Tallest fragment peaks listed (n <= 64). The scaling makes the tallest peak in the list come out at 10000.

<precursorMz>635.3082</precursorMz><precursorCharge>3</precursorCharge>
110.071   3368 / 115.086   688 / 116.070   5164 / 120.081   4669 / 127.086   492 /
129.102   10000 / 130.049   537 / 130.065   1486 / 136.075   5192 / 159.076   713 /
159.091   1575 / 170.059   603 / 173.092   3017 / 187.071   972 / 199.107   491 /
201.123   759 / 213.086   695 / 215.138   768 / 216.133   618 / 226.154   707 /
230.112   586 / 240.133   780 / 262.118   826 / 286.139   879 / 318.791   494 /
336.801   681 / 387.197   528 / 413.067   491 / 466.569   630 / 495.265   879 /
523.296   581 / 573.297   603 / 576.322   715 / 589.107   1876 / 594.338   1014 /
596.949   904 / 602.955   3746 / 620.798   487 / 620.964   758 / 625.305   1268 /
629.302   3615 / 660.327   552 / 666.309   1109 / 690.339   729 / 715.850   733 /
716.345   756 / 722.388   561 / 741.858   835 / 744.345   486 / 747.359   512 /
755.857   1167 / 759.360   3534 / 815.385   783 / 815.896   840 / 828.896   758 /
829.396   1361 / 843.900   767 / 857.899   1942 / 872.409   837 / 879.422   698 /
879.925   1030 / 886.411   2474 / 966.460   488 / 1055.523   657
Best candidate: [Acetyl]-STRSVSSSSYRRMFGGP
Conf.: 0.99
Modified residues: acetylation on the N-terminus
Elemental formula: C79H126N26O27S
Calculated mass: 1902.9006 Da
Bond coverage: 10 of 16
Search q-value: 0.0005
From protein: Vimentin (VIM, P08670)
Position in protein: 2-18
Species: Homo sapiens
Labelled peaks: y(1) 116.070 | y(2) 173.092 | y(3) 230.112 | y(12)^2 666.309 | y(13)^2 715.850 | y(14)^2 759.360 | b(1) 130.049 | b(3) 387.197 | b(5) 573.297 | b(6) 660.327 | b(7) 747.359 | b(11)^2 620.798 | y(8)-17 966.460 | y(16)-17^2 879.422 | b(2)-18 213.086 | b(12)-17^2 690.339 | b(13)-17^2 755.857 | b(14)-18^2 828.896 | b(14)-17^2 829.396 | b(15)-17^2 857.899 | b(16)-17^2 886.411 | precursor-18^3 629.302 | int FGG 262.118 | F immonium 120.081 | Y immonium 136.075 | y(16)-17^2+i 879.925

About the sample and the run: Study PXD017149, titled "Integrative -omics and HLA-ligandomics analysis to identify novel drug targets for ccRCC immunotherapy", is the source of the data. Sample: Homo sapiens. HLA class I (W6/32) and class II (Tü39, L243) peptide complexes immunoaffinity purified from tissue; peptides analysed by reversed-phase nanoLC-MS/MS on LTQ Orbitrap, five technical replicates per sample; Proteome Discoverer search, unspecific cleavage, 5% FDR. Sample conditions: material: tumor tissue; clinical group: clear cell renal cell carcinoma; extract: HLA class II peptides (Tü39 and L243 immunoprecipitation). No protease was used to prepare these peptides. Instrument: LTQ Orbitrap, HCD.